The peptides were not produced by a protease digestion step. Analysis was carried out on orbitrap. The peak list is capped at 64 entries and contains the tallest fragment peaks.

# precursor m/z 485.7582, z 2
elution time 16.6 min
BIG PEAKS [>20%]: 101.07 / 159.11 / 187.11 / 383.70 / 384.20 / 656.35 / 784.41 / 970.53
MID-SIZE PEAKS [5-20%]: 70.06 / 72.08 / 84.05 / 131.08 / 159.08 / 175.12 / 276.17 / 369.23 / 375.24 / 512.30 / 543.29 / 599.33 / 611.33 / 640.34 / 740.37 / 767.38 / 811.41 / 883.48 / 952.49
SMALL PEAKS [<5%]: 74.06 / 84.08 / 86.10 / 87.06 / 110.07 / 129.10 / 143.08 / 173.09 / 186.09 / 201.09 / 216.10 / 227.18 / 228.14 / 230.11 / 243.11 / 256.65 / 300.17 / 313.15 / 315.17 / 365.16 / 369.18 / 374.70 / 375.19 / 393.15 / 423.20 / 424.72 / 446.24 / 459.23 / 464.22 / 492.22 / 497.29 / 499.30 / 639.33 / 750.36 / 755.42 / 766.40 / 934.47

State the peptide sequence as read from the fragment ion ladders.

Precursor record: m/z 485.7582 | charge 2+ | neutral mass 969.502 Da.

The y ions, taken from the C-terminus, build up from water plus a proton (19.018):
y1 175.12: +156.10 = R
y2 276.17: +101.05 = T
y3 375.24: +99.07 = V
y4 512.30: +137.06 = H
y5 599.33: +87.03 = S
y6 656.35: +57.02 = G
y7 784.41: +128.06 = Q
y8 883.48: +99.07 = V
From the last y ion to the intact peptide (MH+): 87.03 = S

b ions: N-terminus first, starting mass one proton (1.007):
b2 187.11: +186.10 = tentatively S + V, order unknown
b3 315.17: +128.06 = Q

The matching sequence is SVQGSHVTR, which has a calculated mass of 969.499 Da.

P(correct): 0.99
Peak assignments: 175.12 -> y(1); 276.17 -> y(2); 375.24 -> y(3); 512.30 -> y(4); 256.65 -> y(4)^2+; 599.33 -> y(5); 300.17 -> y(5)^2+; 656.35 -> y(6); 784.41 -> y(7); 883.48 -> y(8); 187.11 -> b(2); 315.17 -> b(3); 766.40 -> y(7)-18; 767.38 -> y(7)-17; 383.70 -> y(7)-18^2+; 384.20 -> y(7)-17^2+; 159.11 -> a(2); 186.09 -> internal QG; 228.14 -> internal VQ; 72.08 -> imm. V; 74.06 -> imm. T; 84.05 -> imm. Q-17; 101.07 -> imm. Q; 110.07 -> imm. H